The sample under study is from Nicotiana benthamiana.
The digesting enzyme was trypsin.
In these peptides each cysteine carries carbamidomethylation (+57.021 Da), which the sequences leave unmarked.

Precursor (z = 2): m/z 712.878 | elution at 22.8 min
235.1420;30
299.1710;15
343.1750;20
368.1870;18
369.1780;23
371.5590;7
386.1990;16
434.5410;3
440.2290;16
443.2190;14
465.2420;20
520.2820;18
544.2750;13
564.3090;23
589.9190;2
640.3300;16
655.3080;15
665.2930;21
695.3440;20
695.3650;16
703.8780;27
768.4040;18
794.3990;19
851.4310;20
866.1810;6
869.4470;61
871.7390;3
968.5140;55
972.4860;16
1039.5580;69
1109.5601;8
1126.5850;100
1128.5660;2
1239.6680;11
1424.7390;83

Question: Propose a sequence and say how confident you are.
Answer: NALSAVTIDHDLR
Posterior probability: 99%

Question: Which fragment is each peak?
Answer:
299.1710 b3
368.1870 b4-H2O
369.1780 b4-NH3
386.1990 b4
520.2820 y9 2+
640.3300 b7-NH3
655.3080 y5
703.8780 precursor-H2O 2+
768.4040 y6
851.4310 y7-H2O
869.4470 y7
968.5140 y8
1039.5580 y9
1109.5601 y10-NH3
1126.5850 y10
1239.6680 y11
1424.7390 precursor

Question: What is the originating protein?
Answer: Magnesium-chelatase subunit ChlI, chloroplastic (CHLI, O22436, Nicotiana tabacum), residues 337 to 349; the same sequence is also encoded elsewhere (other genes: 4).

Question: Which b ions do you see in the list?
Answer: b3 and b4.

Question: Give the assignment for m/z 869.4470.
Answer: What appears at m/z 869.4470 is y7, namely the last 7 residues (TIDHDLR), charge 1+.